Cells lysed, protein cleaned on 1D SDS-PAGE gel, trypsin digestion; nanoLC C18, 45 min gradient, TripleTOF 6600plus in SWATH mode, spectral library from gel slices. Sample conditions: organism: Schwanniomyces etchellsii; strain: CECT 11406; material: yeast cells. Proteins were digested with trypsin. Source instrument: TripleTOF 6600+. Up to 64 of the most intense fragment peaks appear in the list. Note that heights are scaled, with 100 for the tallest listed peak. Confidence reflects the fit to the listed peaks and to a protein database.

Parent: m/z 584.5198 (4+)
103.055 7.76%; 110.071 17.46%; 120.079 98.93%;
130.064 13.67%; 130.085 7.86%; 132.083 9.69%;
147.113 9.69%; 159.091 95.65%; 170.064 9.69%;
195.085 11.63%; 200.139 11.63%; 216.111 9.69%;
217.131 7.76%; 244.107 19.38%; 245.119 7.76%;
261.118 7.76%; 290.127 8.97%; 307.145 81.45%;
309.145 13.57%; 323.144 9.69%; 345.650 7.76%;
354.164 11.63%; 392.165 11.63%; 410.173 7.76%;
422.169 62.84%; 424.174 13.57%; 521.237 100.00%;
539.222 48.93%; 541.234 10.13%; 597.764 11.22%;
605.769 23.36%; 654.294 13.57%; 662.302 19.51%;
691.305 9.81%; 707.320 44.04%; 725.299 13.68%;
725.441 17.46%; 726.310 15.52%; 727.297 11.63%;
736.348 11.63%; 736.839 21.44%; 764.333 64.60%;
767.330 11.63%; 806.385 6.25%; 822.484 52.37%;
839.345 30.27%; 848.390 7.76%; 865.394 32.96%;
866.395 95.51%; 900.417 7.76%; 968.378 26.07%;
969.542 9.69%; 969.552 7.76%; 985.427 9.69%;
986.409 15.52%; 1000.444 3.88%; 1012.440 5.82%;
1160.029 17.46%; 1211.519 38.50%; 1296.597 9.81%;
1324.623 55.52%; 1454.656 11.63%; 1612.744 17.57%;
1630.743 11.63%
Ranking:
1. HGQSEWNEKNLFTGWVDC[+57.0215]K 99%
Modifications: carbamidomethylation on C18
Calculated monoisotopic mass: 2334.0488 Da
Precursor mass error: +0.6 ppm
Matched intensity: 58%
Backbone bonds with an ion: 16 of 18
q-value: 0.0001
Precursor neutral mass: 2334.050 Da
Order not fixed by the main ion series: H1-G2, K9-N10
Peak labels: 110.07: Imm-H, 120.08: Imm-F, 130.09: y(1)-NH3, 147.11: y(1), 159.09: Imm-W, 195.09: b(2), 216.11: int. GW-CO, 244.11: int. GW, 307.15: y(2), 323.14: b(3), 345.65: y(5)-NH3 2+, 354.16: y(5) 2+, 392.17: b(4)-H2O, 410.17: b(4), 422.17: y(3), 521.24: y(4), 539.22: b(5), 605.77: b(10) 2+, 662.30: b(11) 2+, 707.32: y(5), 725.30: b(6), 764.33: y(6), 839.35: b(7), 865.39: y(7), 968.38: b(8), 1012.44: y(8)